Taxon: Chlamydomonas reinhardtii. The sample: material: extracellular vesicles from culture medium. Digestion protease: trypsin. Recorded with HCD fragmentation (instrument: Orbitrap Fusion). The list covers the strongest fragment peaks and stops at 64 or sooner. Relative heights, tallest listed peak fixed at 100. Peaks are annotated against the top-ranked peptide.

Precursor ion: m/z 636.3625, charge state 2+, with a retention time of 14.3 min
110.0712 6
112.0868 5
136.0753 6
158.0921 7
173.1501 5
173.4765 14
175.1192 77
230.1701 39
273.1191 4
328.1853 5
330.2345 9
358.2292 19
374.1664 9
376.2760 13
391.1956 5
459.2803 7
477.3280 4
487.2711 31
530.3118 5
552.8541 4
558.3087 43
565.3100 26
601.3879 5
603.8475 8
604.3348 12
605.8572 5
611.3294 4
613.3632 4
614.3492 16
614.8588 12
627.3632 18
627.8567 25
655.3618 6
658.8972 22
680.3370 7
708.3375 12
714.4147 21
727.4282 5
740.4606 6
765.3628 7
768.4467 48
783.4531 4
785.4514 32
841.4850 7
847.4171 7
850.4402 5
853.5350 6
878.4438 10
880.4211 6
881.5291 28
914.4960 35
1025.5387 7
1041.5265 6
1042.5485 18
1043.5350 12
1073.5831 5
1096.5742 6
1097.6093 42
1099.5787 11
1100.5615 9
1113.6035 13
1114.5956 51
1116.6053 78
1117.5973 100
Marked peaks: y1 (175.12), y3 (391.20), y6 (714.41), y7 (785.45), y8 (914.50), b1 (358.23), b2 (487.27), b3 (558.31), b4 (655.36), b5 (768.45), b6 (881.53), b8 (1097.61), y1-NH3 (158.09), y2-NH3 (273.12), y3-NH3 (374.17), a1 (330.23), a2 (459.28), a3 (530.31), a6 (853.54), p-H2O(2+) (627.36), immonium R-NH3 (112.09), tag ion (230.17)
First choice: [TMT6plex]-QEAPLITDR
Confidence: 0.99
Close rivals: -
Formula: C52[13C]4H95N14[15N]O18; Calculated monoisotopic mass: 1270.7084 Da; Precursor mass error: +1.6 ppm; Share of listed intensity explained: 46%; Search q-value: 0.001; Observed mass: 1270.710 Da; Stretches of unproven order: T7-D8
Further peaks fit a co-eluting peptide: [TMT6plex]-YAEDGLYGR, 2+, precursor 636.83. Ions: y5 (565.31), y6 (680.34), b4 (708.34), b5 (765.36), b6 (878.44), y8 (880.42)